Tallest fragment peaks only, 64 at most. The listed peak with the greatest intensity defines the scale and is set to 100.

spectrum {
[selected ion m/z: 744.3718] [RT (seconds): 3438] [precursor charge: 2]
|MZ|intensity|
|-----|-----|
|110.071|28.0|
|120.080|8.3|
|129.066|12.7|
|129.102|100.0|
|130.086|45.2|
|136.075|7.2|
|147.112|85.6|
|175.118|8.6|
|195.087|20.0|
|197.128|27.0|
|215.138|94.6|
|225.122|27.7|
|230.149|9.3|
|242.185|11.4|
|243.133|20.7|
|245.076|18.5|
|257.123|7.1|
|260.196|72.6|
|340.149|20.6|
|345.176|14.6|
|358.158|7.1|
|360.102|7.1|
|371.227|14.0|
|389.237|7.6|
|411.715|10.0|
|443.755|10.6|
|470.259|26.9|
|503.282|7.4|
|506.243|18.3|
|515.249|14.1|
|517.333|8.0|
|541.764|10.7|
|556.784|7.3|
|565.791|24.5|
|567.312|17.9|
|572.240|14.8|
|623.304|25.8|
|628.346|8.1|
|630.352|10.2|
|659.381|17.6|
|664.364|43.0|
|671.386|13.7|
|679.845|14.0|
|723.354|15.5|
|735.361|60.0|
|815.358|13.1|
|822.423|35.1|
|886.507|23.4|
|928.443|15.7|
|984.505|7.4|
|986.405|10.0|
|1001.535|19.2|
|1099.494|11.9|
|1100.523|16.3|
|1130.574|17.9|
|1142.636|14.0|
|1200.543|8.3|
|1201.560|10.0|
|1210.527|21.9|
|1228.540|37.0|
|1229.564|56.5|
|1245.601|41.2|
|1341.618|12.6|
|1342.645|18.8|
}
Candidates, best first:
#1 ELDEDNIRNELK (very high, 99%)
Formula: C61H102N18O25
Calculated monoisotopic mass: 1486.7264 Da
Bond coverage: 10 of 11
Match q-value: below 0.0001
Protein: Coactosin-like protein (COTL1, A0A671UQZ4)
Position in protein: 119-130
Neutral mass: 1486.729 Da
Order taken from the database: N6-I7
Ions assigned: y1-H2O (129.102), y1-NH3 (130.086), y1 (147.112), a2 (215.138), b2-H2O (225.122), y2-H2O (242.185), b2 (243.133), internal DE (245.076), y2 (260.196), b3-H2O (340.149), b3 (358.158), internal DED (360.102), y3-H2O (371.227), y3 (389.237), y7^2 (443.755), y4 (503.282), y9-H2O^2 (556.784), y9^2 (565.791), y10^2 (623.304), y5 (659.381), y11^2 (679.845), precursor-H2O^2 (735.361), y7 (886.507), y8-NH3 (984.505), y8 (1001.535), b9 (1099.494), y9 (1130.574), a10 (1200.543), b10-H2O (1210.527), b10 (1228.540), y10 (1245.601), b11 (1341.618)

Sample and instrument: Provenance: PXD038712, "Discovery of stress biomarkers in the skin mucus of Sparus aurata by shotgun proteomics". The sample was sourced from Sparus aurata. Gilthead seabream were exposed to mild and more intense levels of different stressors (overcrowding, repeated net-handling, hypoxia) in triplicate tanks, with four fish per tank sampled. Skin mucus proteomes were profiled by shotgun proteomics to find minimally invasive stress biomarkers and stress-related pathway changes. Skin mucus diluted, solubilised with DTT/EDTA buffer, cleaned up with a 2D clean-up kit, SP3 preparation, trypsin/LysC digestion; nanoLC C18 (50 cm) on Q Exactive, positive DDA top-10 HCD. Experimental condition: material: skin mucus; treatment: hypoxia. Digestion enzyme: trypsin. The peptides were measured on Q Exactive.